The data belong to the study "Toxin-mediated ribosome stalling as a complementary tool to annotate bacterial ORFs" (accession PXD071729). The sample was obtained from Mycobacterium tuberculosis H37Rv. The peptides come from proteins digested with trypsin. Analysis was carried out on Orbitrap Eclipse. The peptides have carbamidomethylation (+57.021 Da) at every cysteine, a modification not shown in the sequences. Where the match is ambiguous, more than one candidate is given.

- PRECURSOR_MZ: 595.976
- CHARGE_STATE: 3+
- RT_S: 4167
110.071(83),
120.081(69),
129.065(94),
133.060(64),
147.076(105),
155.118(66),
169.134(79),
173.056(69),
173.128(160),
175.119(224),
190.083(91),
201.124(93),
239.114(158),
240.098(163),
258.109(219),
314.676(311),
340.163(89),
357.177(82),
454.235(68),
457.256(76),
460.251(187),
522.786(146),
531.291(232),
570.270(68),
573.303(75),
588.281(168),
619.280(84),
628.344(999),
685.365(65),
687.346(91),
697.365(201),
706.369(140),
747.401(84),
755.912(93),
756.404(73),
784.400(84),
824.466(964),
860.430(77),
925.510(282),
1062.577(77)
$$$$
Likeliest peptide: SSTVFTTHTPVPAGIDR (high, 99%)
Modified residues: none
Matched intensity: 80%
Bond coverage: 9 of 16
Protein's organism: Mycobacterium tuberculosis
Measured neutral mass: 1784.906 Da
Stretches of unproven order: S1-T3, F5-T7, P10-V11, G14-D16
Peak labels: 110.071 imm. H | 120.081 imm. F | 129.065 internal AG | 147.076 a2 | 173.128 internal TV-28 | 175.119 y1 | 201.124 internal TV | 239.114 internal TH | 258.109 b3-18 | 314.676 y6(2+) | 340.163 internal TTH | 357.177 b4-18 | 454.235 internal PAGID | 460.251 y4 | 522.786 y10-18(2+) | 531.291 y5 | 573.303 y11-18(2+) | 628.344 y6 | 697.365 y13-18(2+) | 706.369 y13(2+) | 747.401 y14-17(2+) | 755.912 y14(2+) | 824.466 y8 | 925.510 y9 | 1062.577 y10